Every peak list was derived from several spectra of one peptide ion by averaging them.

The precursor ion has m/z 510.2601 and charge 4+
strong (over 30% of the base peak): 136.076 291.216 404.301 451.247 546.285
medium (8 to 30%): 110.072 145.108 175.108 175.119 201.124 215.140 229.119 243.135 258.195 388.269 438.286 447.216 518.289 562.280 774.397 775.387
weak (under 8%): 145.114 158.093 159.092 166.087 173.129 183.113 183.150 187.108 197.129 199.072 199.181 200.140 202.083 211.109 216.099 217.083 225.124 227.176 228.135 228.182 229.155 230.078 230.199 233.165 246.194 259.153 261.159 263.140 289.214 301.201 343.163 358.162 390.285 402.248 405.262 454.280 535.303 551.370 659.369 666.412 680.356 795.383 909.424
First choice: [iTRAQ4plex]-NMGVLDLELNDTQC[Carbamidomethyl]K[iTRAQ4plex] (0.99)
Modified residues: an iTRAQ 4-plex tag on the N-terminus, carbamidomethylation on C14 and an iTRAQ 4-plex tag on K15; Molecular formula: C79[13C]6H144N22[15N]2O29S2; Monoisotopic mass: 2037.0114 Da; Explained intensity: 46%; Stretches of unproven order: M2-G3, L7-L9, T12-Q13
Matched peaks:
tag ion: 145.108
b1: 259.153
y1: 291.216
LND internal: 343.163
DLE internal: 358.162
b3: 447.216
y2: 451.247
a4: 518.289
b4: 546.285
y3-NH3: 562.280
b5: 659.369
y4: 680.356
b6: 774.397
b6 13C: 775.387
y5: 795.383
y6: 909.424

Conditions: In terms of species, the sample is from Plasmodium falciparum. The fragmentation method was HCD.